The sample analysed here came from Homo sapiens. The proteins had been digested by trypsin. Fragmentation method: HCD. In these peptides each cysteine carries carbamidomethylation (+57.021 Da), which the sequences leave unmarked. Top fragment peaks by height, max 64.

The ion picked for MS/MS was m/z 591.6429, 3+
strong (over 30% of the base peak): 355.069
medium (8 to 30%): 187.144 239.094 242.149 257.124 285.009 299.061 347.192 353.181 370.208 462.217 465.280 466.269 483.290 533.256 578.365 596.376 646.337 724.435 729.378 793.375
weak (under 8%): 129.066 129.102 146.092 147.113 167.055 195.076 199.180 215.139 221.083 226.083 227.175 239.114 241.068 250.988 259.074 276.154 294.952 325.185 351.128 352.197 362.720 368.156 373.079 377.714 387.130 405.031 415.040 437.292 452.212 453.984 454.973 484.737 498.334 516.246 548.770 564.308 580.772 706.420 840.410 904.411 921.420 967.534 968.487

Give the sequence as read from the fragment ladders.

The precursor has m/z 591.6429 and charge 3+, which gives a neutral mass of 1771.907 Da.

Reading from the C-terminal end, the y series starts at water plus a proton (19.018):
y1 147.113: +128.095 = K
y2 276.154: +129.041 = E
y3 347.192: +71.038 = A
y4 462.217: +115.025 = D
y5 533.256: +71.039 = A
y6 646.337: +113.081 = L/I
y7 793.375: +147.038 = M(+15.99)
From the last y ion up to MH+: 979.54 = unidentified residues

In the b series, reading runs from the N-terminus and begins at a proton (1.007):
b2 257.124: +256.117 = a mass that would fit Q + Q
b3 370.208: +113.084 = L/I
b4 483.290: +113.082 = L/I
b5 596.376: +113.086 = L/I
b6 724.435: +128.059 = Q

Between the cleavages of b 724.435 and y 793.375, by the precursor mass: 256.11 = a mass that would fit Q + Q

So far the sequence reads [256.117]LLLQ[256.11]M[Oxidation]LADAEK, with masses in place of the unread parts. Leu and Ile weigh the same, so both are written L.

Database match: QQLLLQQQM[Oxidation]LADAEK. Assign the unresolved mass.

The gap of 256.117 is QQ, calculated 256.117.
The gap of 256.11 is QQ, calculated 256.117.
Calculated mass 1771.914 Da; observed 1771.907 Da.

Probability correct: 99%
Fragment ions: 147.113 = y1, 276.154 = y2, 347.192 = y3, 462.217 = y4, 533.256 = y5, 646.337 = y6, 793.375 = y7, 257.124 = b2, 370.208 = b3, 483.290 = b4, 596.376 = b5, 724.435 = b6, 129.102 = y1-H2O, 729.378 = y7-CH4SO, 904.411 = y8-NH3, 452.212 = y8-H2O++, 516.246 = y9-H2O++, 239.114 = b2-H2O, 352.197 = b3-H2O, 353.181 = b3-NH3, 465.280 = b4-H2O, 466.269 = b4-NH3, 578.365 = b5-H2O, 706.420 = b6-H2O, 199.180 = internal LL-CO, 227.175 = internal LL, 242.149 = internal QL